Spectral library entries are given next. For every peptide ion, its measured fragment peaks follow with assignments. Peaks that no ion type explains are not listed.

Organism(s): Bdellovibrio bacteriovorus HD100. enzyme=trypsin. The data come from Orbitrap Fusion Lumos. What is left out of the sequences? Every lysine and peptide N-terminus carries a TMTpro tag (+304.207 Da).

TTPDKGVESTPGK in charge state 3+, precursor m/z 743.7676
303.201	5	y3(2+)
305.214	12	intact tag
378.269	3	a1
406.262	20	b1
451.320	13	y1
489.295	3	b2-18
507.310	22	b2
508.343	11	y2
576.350	8	b5(2+)
587.379	2	y3-18
604.860	12	b6(2+)
605.394	100	y3
654.395	17	b7(2+)
706.442	16	y4
718.915	25	b8(2+)
719.388	27	b4
755.958	25	y9(2+)
762.432	20	b9(2+)
793.473	20	y5
801.476	2	int PDKGV
803.949	14	b10-18(2+)
812.955	22	b10(2+)
861.997	27	y11(2+)
889.993	3	b12(2+)
904.505	4	y6-18
912.524	9	y12(2+)
922.514	13	y6
1078.606	11	y8
1436.819	4	b8
1523.854	2	b9
1606.895	3	b10-18
1624.897	5	b10
Confidence: 0.99

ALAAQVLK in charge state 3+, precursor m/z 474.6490
200.103	9	int AQ
271.139	1	int AAQ
282.705	3	y2(2+)
305.214	6	intact tag
348.256	3	a1
376.251	18	b1
451.319	70	y1
461.340	2	a2
489.335	37	b2
532.377	5	a3
560.372	100	b3
564.403	62	y2
603.414	2	a4
631.409	48	b4
663.472	15	y3
731.472	6	a5
759.467	40	b5
774.506	4	y4-17
858.535	3	b6
Confidence: 0.99

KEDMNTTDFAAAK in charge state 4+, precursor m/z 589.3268
120.081	32	imm(F)
217.081	2	int TD
219.112	3	int FA
235.107	3	int DF-28
261.681	2	y2(2+)
263.102	2	int DF
305.214	5	intact tag
369.261	4	b1(2+)
433.783	6	b2(2+)
451.319	51	y1
491.296	41	b3(2+)
522.356	50	y2
556.816	30	b4(2+)
593.393	36	y3
613.837	40	b5(2+)
655.357	8	b6-18(2+)
664.361	12	b6(2+)
664.431	9	y4
705.879	4	b7-18(2+)
714.886	4	b7(2+)
763.392	7	b8-18(2+)
772.398	100	b8(2+)
811.498	2	y5
845.931	9	b9(2+)
881.450	3	b10(2+)
926.523	1	y6
Confidence: 0.99

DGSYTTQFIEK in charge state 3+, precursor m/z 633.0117
120.081	21	imm(F)
136.076	27	imm(Y)
212.103	2	int TQ-18
230.113	13	int TQ
233.165	10	int FI-28
261.160	3	int FI
305.215	7	intact tag
313.150	2	int TTQ-18
331.161	2	int TTQ
420.242	11	b1
451.320	52	y1
536.299	4	a3
546.284	14	b3-18
562.352	15	y2-18
564.294	55	b3
580.362	100	y2
693.446	40	y3
699.362	12	a4
709.347	6	b4-18
727.358	57	b4
800.409	4	a5
810.394	19	b5-18
828.405	28	b5
840.515	19	y4
901.464	2	a6
911.442	14	b6-18
929.452	9	b6
951.556	3	y5-17
968.578	2	y5
1029.515	3	a7
1039.501	5	b7-18
1057.512	16	b7
1176.588	2	a8
1204.577	4	b8
Confidence: 0.99

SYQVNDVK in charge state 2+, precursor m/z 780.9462
305.214	24	intact tag
392.246	27	b1
451.320	59	y1
527.314	13	a2
550.388	73	y2
555.310	24	b2
655.374	10	a3
665.417	23	y3
683.367	69	b3
771.947	11	precursor-18(2+)
772.432	25	precursor-17(2+)
878.527	28	y5
896.480	19	b5
988.565	9	y6-18
989.556	8	y6-17
994.473	10	b6-17
1006.578	13	y6
1011.505	100	b6
1082.575	10	a7
1110.571	34	b7
1169.648	20	y7
Confidence: 0.99